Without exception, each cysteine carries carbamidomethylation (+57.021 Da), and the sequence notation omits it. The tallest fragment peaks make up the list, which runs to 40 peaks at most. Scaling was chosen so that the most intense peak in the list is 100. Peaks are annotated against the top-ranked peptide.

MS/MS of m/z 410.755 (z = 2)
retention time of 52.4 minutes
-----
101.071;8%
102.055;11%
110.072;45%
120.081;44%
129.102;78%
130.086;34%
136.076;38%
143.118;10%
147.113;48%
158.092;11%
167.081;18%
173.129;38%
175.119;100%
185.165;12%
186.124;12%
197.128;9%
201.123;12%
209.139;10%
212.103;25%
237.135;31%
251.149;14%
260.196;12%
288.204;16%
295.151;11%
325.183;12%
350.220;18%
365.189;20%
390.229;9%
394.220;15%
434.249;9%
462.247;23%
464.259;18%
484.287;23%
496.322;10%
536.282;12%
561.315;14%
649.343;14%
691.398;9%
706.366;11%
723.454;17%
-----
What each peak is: y1 +K (147.113); y2 +I (260.196); y4 +HV (496.322); y6 +NL (723.454); b2 +PN (212.103); b3 +L (325.183); b4 +H (462.247); b5 +V (561.315); y1-H2O (129.102); y1-NH3 (130.086); a4 (434.249); int. LHV (350.220); int. NLHV (464.259); immonium H (110.072)
Best match: PNLHVIK 0.99
Modifications: none; Explained intensity: 41%; Bond coverage: 6 of 6

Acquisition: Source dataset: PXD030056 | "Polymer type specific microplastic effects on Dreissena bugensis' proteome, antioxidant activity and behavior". The sample comes from Dreissena rostriformis bugensis. The digest was prepared with trypsin. The instrument in this experiment was Q Exactive HF-X.